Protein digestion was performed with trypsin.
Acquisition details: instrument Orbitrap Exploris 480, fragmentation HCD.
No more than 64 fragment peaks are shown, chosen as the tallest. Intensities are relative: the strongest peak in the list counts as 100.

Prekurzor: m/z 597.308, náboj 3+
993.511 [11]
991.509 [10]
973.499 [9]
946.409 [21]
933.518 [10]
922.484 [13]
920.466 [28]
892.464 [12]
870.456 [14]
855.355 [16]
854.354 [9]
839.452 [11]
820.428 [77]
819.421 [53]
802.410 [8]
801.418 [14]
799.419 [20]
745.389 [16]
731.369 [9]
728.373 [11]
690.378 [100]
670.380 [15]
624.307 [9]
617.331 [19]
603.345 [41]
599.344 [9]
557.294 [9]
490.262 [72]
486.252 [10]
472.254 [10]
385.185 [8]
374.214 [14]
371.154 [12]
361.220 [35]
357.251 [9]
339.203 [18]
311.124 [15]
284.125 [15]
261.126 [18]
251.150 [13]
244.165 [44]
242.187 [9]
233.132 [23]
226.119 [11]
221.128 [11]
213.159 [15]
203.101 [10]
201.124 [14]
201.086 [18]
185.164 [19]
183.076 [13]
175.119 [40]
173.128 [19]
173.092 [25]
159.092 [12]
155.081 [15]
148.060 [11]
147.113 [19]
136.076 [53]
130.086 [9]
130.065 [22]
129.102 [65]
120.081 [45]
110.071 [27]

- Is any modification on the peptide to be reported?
  Nope.

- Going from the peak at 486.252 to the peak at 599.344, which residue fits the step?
  The step is 113.092; leucine or isoleucine (L/I) has residue mass 113.084 and matches it.

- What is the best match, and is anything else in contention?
  LKEDLAEATESLESVR [confident]

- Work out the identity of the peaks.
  [(175.12, "y1"), (242.19, "b2"), (361.22, "y3"), (472.25, "y4-H2O"), (486.25, "b4"), (490.26, "y4"), (599.34, "b5"), (603.35, "y5"), (670.38, "b6"), (690.38, "y6"), (799.42, "b7"), (801.42, "y7-H2O"), (819.42, "y7"), (870.46, "b8"), (920.47, "y8"), (973.50, "y9-H2O"), (991.51, "y9")]
Further peaks fit a co-eluting peptide: EATFQMELPK [z=2] - y1 147.11, b2 201.09, y2 244.17, y3 357.25, y5 617.33, y6 745.39, y7 892.46, y8 993.51